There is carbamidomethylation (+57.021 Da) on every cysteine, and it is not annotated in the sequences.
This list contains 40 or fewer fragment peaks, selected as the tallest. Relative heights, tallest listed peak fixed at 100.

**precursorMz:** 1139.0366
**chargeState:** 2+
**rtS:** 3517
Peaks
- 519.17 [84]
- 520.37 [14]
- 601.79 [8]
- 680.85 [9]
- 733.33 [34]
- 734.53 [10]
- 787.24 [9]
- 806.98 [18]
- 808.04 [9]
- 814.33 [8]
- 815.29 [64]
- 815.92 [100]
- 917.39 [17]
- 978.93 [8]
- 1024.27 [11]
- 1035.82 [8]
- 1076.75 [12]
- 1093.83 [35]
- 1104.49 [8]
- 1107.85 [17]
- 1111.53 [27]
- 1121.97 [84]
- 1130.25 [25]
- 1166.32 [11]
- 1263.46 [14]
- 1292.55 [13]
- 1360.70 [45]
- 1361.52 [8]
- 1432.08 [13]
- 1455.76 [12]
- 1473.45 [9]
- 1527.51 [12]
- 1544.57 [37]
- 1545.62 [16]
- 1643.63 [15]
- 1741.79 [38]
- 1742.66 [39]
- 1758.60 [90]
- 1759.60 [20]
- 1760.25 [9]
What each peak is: 519.17 y4, 733.33 y6, 1166.32 y10, 1263.46 y11, 1360.70 y12, 680.85 y12(2+), 1473.45 y13, 815.29 y14(2+), 917.39 b7, 1111.53 b9, 1544.57 b13, 1643.63 b14, 1758.60 b15, 787.24 b6-NH3, 1527.51 b13-NH3, 1130.25 parent-H2O(2+), 520.37 y4 13C, 734.53 y6 13C, 1361.52 y12 13C, 1545.62 b13 13C, 1759.60 b15 13C
Match: CLCVDRLPPGFNDVDALCR
Confidence in the match: 90%
Also possible: none
Mods: only the fixed ones
Molecular formula: C95H153N29O30S3
Mass error: +3.8 ppm
Share of listed intensity explained: 56%
Cleavages seen: 8 of 18
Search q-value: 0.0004
Protein: Ribonucleoprotein PTB-binding 1 (RAVER1, Q8IY67)
Location: 222-240
Protein's organism: Homo sapiens
Residues the ladder does not order: C1-D5, G10-D13, A16-R19

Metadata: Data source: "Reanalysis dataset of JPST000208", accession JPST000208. Origin (species): Homo sapiens. Sample details: material: cultured cells; health: colorectal cancer; mixed cell lines: SW480 (non-metastatic) and SW620 (metastatic). For digestion, trypsin was used. The spectra were recorded on LTQ Orbitrap Velos. Fragment masses are of low resolution, good to about 0.5 m/z.